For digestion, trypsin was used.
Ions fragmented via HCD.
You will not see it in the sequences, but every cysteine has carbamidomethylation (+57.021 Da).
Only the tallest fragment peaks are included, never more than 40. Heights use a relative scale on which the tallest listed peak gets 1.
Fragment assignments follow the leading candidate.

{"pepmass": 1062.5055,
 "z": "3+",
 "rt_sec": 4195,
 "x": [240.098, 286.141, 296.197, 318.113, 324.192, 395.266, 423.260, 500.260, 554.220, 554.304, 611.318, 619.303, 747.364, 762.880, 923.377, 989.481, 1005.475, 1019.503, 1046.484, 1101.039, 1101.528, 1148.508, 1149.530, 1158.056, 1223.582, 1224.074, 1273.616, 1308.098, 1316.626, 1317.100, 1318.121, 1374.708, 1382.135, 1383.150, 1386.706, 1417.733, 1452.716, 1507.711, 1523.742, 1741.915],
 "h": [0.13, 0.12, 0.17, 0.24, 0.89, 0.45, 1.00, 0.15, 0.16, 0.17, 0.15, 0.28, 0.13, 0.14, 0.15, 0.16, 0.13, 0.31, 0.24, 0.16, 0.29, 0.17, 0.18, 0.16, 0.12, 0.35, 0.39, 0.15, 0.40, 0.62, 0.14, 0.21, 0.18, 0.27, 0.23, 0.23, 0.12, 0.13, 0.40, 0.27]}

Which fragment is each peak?
619.30,y5
747.36,y6
1046.48,y9
1273.62,y11
1386.71,y12
1523.74,y13
1019.50,y18 2+
1101.04,y19 2+
1158.06,y20 2+
1223.58,y21 2+
1316.63,y23 2+
1382.14,y24 2+
324.19,b3
423.26,b4
554.30,b5
611.32,b6
1148.51,b10
1149.53,y20-NH3 2+
1308.10,y23-NH3 2+
1005.48,b18-NH3 2+
1383.15,b25-NH3 2+
296.20,a3
395.27,a4
318.11,int MGE
1224.07,y21 2+ 13C

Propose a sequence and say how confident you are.
[Gln->pyro-Glu]-QLVVMGEMNYGENTIHININGQQSQEQK [99%]

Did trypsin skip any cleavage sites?
None.

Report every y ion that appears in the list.
y5, y6, y9, y11, y12, y13, y18, y19, y20, y21, y23 and y24.

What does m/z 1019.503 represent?
Assignment for m/z 1019.503: y18 2+, i.e. the last 18 residues (GENTIHININGQQSQEQK), charge 2+.